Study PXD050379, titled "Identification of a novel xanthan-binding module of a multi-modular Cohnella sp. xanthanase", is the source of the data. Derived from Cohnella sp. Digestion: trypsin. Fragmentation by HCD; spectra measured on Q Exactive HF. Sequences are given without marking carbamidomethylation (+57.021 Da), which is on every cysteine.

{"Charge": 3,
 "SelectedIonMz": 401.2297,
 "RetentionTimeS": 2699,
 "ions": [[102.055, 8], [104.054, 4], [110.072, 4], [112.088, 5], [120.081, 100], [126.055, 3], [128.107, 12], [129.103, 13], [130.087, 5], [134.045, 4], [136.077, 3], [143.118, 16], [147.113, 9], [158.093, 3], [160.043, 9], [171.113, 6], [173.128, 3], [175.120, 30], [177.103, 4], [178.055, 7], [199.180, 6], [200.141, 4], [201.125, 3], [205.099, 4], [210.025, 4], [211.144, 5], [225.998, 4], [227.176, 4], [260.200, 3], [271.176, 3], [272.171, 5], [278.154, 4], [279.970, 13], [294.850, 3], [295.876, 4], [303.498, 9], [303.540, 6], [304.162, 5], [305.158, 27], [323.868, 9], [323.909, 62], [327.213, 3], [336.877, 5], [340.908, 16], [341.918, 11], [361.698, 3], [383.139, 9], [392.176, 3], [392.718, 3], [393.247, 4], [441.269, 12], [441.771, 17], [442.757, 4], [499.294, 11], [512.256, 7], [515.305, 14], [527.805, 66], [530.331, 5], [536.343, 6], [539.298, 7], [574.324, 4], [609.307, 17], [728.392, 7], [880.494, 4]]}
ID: FGIRPDLVER, 0.99
Modified residues: none
Chemical formula: C54H88N16O15
Monoisotopic mass: 1200.6615 Da
Precursor mass error: +4.8 ppm
Precursor neutral mass: 1200.667 Da
Order taken from the database: P5-V8
Assigned peaks: 175.12 (y1+); 304.16 (y2+); 728.39 (y6+); 442.76 (y7++); 499.29 (y8++); 527.81 (y9++); 205.10 (b2+); 158.09 (y1-NH3+); 177.10 (a2+); 327.21 (internal GIR); 102.06 (imm(E)); 112.09 (imm(R-NH3)); 120.08 (imm(F))